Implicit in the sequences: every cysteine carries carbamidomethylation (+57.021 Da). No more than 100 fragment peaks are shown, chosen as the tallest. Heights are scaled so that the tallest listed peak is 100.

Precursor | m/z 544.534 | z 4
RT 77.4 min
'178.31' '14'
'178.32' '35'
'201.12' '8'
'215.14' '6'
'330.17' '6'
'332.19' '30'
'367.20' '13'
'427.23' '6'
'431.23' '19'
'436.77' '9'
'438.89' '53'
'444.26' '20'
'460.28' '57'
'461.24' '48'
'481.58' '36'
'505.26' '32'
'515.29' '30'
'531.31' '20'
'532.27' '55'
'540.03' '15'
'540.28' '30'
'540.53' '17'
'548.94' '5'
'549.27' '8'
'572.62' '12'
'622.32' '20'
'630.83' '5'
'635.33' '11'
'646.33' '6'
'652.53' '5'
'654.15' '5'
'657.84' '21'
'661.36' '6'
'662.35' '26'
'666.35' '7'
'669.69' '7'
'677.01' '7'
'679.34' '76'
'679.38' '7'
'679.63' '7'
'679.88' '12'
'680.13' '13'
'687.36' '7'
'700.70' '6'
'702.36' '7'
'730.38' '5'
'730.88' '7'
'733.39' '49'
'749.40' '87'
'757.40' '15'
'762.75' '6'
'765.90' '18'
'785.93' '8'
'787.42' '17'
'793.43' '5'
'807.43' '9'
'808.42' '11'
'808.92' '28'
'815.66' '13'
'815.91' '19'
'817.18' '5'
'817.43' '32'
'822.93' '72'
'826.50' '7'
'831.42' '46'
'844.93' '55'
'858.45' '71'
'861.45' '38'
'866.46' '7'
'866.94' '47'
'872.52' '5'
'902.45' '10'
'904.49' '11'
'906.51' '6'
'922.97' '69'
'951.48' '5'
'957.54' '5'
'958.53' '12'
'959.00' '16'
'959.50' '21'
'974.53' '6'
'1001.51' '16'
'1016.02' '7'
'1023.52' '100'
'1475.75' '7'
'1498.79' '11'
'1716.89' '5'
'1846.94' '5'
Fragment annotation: 460.28 [y4+] | 531.31 [y5+] | 662.35 [y6+] | 733.39 [y7+] | 367.20 [y7++] | 861.45 [y8+] | 431.23 [y8++] | 866.46 [y16++] | 444.26 [z4+] | 515.29 [z5+] | 646.33 [z6+] | 749.40 [z14++] | 822.93 [z15++] | 858.45 [z16++] | 922.97 [z17++] | 951.48 [z18++] | 622.32 [b11++] | 657.84 [b12++] | 438.89 [b12+++] | 481.58 [b13+++] | 505.26 [b14+++] | 548.94 [b15+++] | 572.62 [b16+++] | 677.01 [b19+++] | 332.19 [c3+] | 461.24 [c4+] | 532.27 [c5+] | 679.34 [c6+] | 807.43 [c7+] | 904.49 [c8+] | 630.83 [c11++] | 666.35 [c12++] | 730.38 [c13++] | 765.90 [c14++] | 831.42 [c15++] | 866.94 [c16++] | 902.45 [c17++] | 959.00 [c18++] | 1498.79 [z14+H+] | 540.03 [precursor-H2O++++] | 540.28 [precursor-NH3++++] | 540.53 [precursor-NH3++++ 13C] | 549.27 [b15+++ 13C] | 730.88 [c13++ 13C] | 959.50 [c18++ 13C]
Proposed sequence: EKGEAFKPLNEAQAMAALEK [very strong, 99%]
PTMs: none; Molecular formula: C95H155N25O31S; Calculated mass: 2174.1042 Da; Explained intensity: 69%; Bond coverage: 16 of 19; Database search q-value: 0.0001; Residues the ladder does not order: E1-K2, L9-E11

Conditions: The sample: organism: Homo sapiens; method: Orbitrap Fusion Lumos, trypsin digest, EThcD. Proteolysis: trypsin. Ion dissociation was performed by EThcD.